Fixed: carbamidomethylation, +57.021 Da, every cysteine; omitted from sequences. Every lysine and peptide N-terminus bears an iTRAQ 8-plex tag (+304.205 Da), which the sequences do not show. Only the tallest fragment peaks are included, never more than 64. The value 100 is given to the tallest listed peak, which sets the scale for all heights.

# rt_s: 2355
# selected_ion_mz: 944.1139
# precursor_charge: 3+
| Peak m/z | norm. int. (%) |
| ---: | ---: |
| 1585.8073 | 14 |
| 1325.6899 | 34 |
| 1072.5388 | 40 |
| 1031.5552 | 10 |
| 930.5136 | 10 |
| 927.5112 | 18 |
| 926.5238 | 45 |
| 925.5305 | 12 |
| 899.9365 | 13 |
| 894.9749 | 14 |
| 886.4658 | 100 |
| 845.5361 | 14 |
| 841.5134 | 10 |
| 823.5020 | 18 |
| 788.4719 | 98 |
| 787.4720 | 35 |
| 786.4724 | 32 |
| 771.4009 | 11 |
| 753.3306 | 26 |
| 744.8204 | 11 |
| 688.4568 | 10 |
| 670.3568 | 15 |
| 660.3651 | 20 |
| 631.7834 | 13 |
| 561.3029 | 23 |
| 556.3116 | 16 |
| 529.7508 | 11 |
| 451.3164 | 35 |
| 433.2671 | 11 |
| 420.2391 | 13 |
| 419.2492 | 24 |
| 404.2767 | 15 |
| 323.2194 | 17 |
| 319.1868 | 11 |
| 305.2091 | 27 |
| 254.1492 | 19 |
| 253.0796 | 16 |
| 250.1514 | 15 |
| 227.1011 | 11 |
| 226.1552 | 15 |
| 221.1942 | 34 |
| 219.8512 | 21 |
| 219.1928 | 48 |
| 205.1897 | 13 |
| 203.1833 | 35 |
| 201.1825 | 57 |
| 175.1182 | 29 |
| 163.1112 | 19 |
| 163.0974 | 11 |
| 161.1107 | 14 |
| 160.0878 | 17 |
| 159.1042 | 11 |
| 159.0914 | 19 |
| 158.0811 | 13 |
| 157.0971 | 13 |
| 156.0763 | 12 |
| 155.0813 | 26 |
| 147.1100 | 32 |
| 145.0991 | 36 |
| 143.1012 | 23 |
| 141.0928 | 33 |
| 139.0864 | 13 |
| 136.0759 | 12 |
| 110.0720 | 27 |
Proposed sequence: NHNTM(+15.99)GTADQDPGVWPEVGEISR (near certain, 99%)
Mods: oxidation on M5
Cleavages seen: 11 of 22
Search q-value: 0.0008
Neutral mass: 2829.320 Da
Labelled peaks:
m/z 110.0720: Imm-H
m/z 159.0914: Imm-W
m/z 175.1182: y1
m/z 254.1492: internal-PGV
m/z 305.2091: tag ion
m/z 419.2492: b1
m/z 529.7508: b7-H2O++
m/z 556.3116: b2
m/z 561.3029: y5
m/z 631.7834: b9++
m/z 660.3651: y6
m/z 670.3568: b3
m/z 744.8204: b11-NH3++
m/z 753.3306: b11++
m/z 771.4009: b4
m/z 886.4658: y8
m/z 1072.5388: y9
m/z 1325.6899: y12

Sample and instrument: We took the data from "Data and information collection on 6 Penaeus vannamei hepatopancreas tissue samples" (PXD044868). The sample material stems from Penaeus vannamei. The sample: material: hepatopancreas; treatment: white spot syndrome virus infection; time: 12 h post infection. The enzyme used for digestion was trypsin. Instrument of acquisition: Q Exactive HF.